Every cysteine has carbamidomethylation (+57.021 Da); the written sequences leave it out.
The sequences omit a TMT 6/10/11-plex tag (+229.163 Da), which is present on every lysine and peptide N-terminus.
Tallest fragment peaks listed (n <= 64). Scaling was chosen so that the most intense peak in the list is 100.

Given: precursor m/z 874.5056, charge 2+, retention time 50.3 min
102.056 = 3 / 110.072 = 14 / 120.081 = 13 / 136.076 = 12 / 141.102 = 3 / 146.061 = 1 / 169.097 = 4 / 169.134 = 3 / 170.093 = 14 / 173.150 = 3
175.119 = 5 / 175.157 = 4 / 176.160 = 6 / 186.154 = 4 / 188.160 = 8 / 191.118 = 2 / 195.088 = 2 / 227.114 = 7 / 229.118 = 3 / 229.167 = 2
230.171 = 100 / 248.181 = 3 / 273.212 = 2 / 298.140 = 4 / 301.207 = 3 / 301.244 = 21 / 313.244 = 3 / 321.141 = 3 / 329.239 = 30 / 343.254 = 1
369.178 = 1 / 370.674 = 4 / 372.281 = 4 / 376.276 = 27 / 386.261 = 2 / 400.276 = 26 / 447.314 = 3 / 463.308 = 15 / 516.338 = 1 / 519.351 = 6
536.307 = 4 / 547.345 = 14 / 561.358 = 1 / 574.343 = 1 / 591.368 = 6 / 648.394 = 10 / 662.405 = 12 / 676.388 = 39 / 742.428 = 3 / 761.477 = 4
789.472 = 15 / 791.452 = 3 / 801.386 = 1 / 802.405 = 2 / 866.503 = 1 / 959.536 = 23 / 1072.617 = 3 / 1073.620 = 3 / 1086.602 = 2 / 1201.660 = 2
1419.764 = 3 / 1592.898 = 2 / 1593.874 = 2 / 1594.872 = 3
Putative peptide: VAFELPAEAQSK
P(correct): 0.99
Could also be: none found
Elemental formula: C74[13C]8H132N16[15N]2O23
Mass error: +2.6 ppm
Share of listed intensity explained: 74%
Backbone bonds with an ion: 10 of 11
From protein: Pyruvate dehydrogenase E1 component subunit beta, mitochondrial (Pdhb, Q9D051)
Species: Mus musculus
Observed mass: 1746.997 Da
Labelled peaks:
376.276	y1
463.308	y2
591.368	y3
662.405	y4
791.452	y5
959.536	y7
1072.617	y8
1201.660	y9
1419.764	y11
329.239	b1
400.276	b2
547.345	b3
676.388	b4
789.472	b5
1086.602	b8
574.343	y3-NH3
301.244	a1
372.281	a2
519.351	a3
648.394	a4
761.477	a5
141.102	int. PA-CO
169.097	int. PA
298.140	int. PAE
369.178	int. PAEA
102.056	Imm-E
120.081	Imm-F
230.171	intact tag
1073.620	y8 M+1

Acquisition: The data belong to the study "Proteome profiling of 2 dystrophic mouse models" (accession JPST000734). Species sampled: Mus musculus. Recorded for this sample: strain: C57BL/6 background; material: tibialis anterior muscle; health: mixed: healthy and Duchenne muscular dystrophy models; time: 16 weeks of age; multiplexed genotypes: wild type, mdx, mdx52 (3 mice each); fraction: IEF fraction 51. The protease here was trypsin. The instrument was Q Exactive, and the fragmentation method was HCD.